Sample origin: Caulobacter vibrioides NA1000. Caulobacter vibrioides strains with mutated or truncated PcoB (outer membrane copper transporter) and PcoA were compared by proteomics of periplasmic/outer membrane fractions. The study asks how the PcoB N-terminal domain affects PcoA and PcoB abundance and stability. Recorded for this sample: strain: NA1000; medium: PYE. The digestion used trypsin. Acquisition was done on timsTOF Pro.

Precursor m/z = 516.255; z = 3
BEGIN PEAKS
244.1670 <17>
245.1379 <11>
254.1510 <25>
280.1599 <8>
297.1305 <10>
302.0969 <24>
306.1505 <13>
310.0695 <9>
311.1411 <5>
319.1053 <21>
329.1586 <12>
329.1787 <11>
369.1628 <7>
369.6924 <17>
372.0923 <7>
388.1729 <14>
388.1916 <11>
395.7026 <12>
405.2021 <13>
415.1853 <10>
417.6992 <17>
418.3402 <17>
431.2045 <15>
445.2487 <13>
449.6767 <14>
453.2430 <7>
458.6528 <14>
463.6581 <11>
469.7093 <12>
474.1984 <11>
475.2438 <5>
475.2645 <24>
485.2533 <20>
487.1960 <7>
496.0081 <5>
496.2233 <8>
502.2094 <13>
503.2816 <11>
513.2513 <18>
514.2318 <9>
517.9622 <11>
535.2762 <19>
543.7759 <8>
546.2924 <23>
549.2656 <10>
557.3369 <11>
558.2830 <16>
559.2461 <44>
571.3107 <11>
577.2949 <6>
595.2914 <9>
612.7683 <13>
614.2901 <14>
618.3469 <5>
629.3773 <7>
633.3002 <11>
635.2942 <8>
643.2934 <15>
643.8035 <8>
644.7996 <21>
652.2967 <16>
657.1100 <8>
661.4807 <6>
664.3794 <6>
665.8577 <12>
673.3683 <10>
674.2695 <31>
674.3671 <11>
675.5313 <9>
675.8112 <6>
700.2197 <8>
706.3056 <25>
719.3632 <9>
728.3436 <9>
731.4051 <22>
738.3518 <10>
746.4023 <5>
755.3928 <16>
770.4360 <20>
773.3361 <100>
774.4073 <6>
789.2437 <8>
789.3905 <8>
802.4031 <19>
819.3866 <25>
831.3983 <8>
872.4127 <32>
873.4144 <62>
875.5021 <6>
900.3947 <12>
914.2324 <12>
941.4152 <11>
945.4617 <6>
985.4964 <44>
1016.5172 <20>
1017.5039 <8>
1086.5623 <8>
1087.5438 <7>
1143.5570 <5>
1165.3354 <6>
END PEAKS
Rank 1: C[+57.0215]GTLVVDETRGDPK
Match probability: 0.90
Modified residues: carbamidomethylation on C1
Molecular formula: C63H107N19O24S
Matched intensity: 11%
Cleavages seen: 6 of 13
Protein: Proline iminopeptidase (CCNA_00357, A0A0H3C4C7)
Order not fixed by the main ion series: C1-T3, V6-D7, T9-D12, P13-K14
Fragment annotation: y(2) (244.1670), b(3) (319.1053), b(5)-H2O (513.2513), y(10)^2+ (558.2830), b(12)-H2O^2+ (643.2934), b(12)^2+ (652.2967), y(6) (673.3683), y(7) (802.4031), y(8)-NH3 (900.3947), y(9) (1016.5172)